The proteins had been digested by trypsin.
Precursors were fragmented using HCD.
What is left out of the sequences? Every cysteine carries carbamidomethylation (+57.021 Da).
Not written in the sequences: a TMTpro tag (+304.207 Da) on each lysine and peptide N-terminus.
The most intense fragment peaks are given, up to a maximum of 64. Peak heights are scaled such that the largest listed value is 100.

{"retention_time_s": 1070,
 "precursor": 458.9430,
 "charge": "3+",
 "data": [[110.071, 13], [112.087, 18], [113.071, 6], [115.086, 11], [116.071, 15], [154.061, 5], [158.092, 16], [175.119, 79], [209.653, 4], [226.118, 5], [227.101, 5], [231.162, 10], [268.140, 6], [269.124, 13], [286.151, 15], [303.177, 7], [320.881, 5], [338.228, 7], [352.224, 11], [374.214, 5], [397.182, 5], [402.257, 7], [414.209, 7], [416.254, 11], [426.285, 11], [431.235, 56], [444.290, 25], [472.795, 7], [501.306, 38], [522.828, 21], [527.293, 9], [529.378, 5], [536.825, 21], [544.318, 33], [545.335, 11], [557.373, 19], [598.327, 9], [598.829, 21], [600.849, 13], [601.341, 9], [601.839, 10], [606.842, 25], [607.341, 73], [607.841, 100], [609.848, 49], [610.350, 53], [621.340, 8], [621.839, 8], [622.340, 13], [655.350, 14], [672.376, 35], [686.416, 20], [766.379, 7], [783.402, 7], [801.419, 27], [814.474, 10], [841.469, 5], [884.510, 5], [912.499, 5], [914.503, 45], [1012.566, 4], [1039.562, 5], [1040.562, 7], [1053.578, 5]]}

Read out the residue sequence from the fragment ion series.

Precursor: m/z 458.9430; charge: 3+; neutral mass: 1373.807 Da.

y series, reading in from the C-terminus, initial value water plus a proton (19.018):
y1 175.119: +156.101 = R
y2 303.177: +128.058 = Q
y3 374.214: +71.037 = A
y4 431.235: +57.021 = G
y5 544.318: +113.083 = L/I
y6 672.376: +128.058 = Q
y7 801.419: +129.043 = E
y8 914.503: +113.084 = L/I
The whole peptide (MH+) lies 460.31 above the last y ion, matching R with the terminal +304.21

The assignment is RLEQLGAQR, and calculation gives its mass as 1373.806 Da. The masses do not tell L from I, so that choice is not read from the ladders.

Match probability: 0.99
Peak identities: R-NH3 immonium at 112.087 | y1-NH3 at 158.092 | y1 at 175.119 | b1²⁺ at 231.162 | y2-NH3 at 286.151 | y2 at 303.177 | b3²⁺ at 352.224 | y3 at 374.214 | y4-NH3 at 414.209 | b4²⁺ at 416.254 | y4 at 431.235 | b5²⁺ at 472.795 | b6²⁺ at 501.306 | y5-NH3 at 527.293 | b7²⁺ at 536.825 | y5 at 544.318 | b2-NH3 at 557.373 | b8²⁺ at 600.849 | y6-NH3 at 655.350 | y6 at 672.376 | b3-NH3 at 686.416 | y7 at 801.419 | b4-NH3 at 814.474 | y8 at 914.503